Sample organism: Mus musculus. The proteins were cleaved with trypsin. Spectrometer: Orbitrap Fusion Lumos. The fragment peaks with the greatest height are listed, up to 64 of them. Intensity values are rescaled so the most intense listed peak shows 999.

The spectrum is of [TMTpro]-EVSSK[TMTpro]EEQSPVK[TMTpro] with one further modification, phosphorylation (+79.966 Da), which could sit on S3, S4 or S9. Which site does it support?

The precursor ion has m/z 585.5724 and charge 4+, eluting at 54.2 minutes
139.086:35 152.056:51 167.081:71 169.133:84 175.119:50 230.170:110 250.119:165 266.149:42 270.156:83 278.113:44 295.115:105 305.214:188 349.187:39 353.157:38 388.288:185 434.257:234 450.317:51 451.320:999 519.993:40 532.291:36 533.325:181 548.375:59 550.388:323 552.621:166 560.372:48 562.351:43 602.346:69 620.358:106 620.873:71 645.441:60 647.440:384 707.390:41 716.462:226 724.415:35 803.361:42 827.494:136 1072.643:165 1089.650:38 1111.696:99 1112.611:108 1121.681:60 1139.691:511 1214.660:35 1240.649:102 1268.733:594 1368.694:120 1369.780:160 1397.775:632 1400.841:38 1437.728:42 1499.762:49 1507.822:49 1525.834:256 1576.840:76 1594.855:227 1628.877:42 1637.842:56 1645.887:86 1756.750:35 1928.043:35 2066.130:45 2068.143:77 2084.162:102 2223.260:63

The modified residue is S9: [TMTpro]-EVSSK[TMTpro]EEQS[Phospho]PVK[TMTpro]. Putting the modification on S9 matches b5+ at 1139.691, b6+ at 1268.733 and b7+ at 1397.775; putting it on S4 does not. The modification must be on S9, not on S3, to fit b5+ at 1139.691, b6+ at 1268.733 and b7+ at 1397.775.

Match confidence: 0.99
Fragment matches: 451.32 y1+, 1397.78 b7+, 1268.73 b6+, 1139.69 b5+, 647.44 y3+, 550.39 y2+, 1525.83 b8+, 434.26 b1+, 1594.86 b9-H3PO4+, 716.46 y4-H3PO4+, 305.21 cleaved tag, 533.33 b2+, 1369.78 a7+, 620.36 b3+, 1111.70 a5+, 602.35 b3-H2O+, 1121.68 b5-H2O+, 1507.82 b8-H2O+, 562.35 int(K[TMTpro]E), 707.39 b4+